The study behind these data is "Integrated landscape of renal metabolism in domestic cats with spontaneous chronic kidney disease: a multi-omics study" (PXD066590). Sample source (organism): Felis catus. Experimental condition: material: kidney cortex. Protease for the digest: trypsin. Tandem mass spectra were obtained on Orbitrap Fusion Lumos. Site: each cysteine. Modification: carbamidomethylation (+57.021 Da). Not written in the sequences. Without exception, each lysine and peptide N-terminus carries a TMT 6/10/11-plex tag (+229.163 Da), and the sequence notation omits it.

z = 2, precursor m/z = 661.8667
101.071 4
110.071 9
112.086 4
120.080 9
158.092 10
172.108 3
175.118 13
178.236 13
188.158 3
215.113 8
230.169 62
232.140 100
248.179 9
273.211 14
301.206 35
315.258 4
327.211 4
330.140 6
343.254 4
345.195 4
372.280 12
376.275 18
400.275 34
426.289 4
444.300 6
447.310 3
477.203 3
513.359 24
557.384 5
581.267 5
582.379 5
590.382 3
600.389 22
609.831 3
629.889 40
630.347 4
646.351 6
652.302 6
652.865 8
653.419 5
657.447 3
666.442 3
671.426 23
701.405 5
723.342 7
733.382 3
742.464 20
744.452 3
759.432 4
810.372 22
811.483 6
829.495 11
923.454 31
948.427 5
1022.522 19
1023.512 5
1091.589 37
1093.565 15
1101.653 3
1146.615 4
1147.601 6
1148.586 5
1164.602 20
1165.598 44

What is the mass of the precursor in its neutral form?
1321.719 Da, i.e. (m/z − 1.00728) × 2.

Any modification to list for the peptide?
No, there is none to report.

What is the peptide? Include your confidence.
AVVTAATMSSR (very high)

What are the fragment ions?
175.118 [y1], 581.267 [y5], 652.302 [y6], 723.342 [y7], 923.454 [y9], 1022.522 [y10], 301.206 [b1], 400.275 [b2], 600.389 [b4], 671.426 [b5], 742.464 [b6], 158.092 [y1-NH3], 582.379 [b4-H2O], 653.419 [b5-H2O], 273.211 [a1], 372.280 [a2], 652.865 [p-H2O^2+], 112.086 [immonium R-NH3], 230.169 [tag ion]